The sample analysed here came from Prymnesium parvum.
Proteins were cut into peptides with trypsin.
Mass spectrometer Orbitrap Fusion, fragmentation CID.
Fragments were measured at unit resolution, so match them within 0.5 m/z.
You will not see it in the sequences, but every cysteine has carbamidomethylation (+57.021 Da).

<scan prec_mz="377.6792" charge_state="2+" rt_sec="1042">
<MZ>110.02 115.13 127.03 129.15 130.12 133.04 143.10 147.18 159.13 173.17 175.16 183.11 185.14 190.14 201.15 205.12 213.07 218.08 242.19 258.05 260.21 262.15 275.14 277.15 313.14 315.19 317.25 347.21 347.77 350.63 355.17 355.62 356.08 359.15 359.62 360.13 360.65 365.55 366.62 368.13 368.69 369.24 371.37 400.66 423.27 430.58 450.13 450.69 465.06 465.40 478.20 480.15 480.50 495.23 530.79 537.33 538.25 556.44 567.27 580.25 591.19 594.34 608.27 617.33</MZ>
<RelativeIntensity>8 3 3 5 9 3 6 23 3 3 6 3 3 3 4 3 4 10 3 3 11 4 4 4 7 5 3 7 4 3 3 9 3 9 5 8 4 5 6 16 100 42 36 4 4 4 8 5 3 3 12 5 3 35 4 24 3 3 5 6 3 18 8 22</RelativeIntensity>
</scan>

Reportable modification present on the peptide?
No.

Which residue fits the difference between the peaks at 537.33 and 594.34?
Difference 57.01, in line with glycine (G) (residue mass 57.02).

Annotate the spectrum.
147.18 y1; 260.21 y2; 423.27 y3; 537.33 y5; 594.34 y6; 218.08 b2; 275.14 b3; 495.23 b5; 608.27 b6; 129.15 y1-H2O; 130.12 y1-NH3; 242.19 y2-H2O; 133.04 a1; 190.14 a2; 368.69 p-H2O²⁺; 538.25 y5 M+1

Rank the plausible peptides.
CGGGYIK - 99%